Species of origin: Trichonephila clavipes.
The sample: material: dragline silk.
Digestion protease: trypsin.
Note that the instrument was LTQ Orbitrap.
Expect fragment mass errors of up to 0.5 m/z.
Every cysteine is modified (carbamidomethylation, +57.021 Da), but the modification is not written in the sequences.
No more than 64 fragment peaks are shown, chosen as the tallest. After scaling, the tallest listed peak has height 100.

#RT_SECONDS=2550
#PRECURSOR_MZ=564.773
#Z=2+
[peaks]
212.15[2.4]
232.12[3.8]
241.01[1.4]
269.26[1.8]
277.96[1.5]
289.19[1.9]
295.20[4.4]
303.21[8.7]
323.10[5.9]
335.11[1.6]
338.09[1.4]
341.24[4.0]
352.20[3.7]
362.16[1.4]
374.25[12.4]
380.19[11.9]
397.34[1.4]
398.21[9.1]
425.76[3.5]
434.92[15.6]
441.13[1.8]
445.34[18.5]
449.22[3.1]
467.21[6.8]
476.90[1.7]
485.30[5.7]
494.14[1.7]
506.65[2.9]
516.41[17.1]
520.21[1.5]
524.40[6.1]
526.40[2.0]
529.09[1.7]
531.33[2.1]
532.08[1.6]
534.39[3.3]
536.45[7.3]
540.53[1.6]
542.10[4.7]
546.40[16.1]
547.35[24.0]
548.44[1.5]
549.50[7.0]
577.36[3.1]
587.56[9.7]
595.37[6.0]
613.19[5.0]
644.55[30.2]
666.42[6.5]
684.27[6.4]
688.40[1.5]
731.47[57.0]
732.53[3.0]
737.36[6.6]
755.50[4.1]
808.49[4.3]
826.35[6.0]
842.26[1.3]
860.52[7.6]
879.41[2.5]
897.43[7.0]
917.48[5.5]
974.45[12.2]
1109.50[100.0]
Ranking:
#1 GPGGESGAAAAAAAA, highly likely
Mods: none
Molecular formula: C45H73N15O19
Calculated mass: 1127.5207 Da
Bond coverage: 11 of 14
Measured neutral mass: 1127.531 Da
Peak identities: 212.15: b(3); 232.12: y(3); 303.21: y(4); 374.25: y(5); 380.19: b(5)-H2O; 398.21: b(5); 445.34: y(6); 467.21: b(6)-H2O; 485.30: b(6); 516.41: y(7); 524.40: b(7)-H2O; 542.10: b(7); 587.56: y(8); 595.37: b(8)-H2O; 613.19: b(8); 644.55: y(9); 666.42: b(9)-H2O; 684.27: b(9); 731.47: y(10); 732.53: y(10) 13C; 737.36: b(10)-H2O; 755.50: b(10); 808.49: b(11)-H2O; 826.35: b(11); 860.52: y(11); 879.41: b(12)-H2O; 897.43: b(12); 917.48: y(12); 974.45: y(13)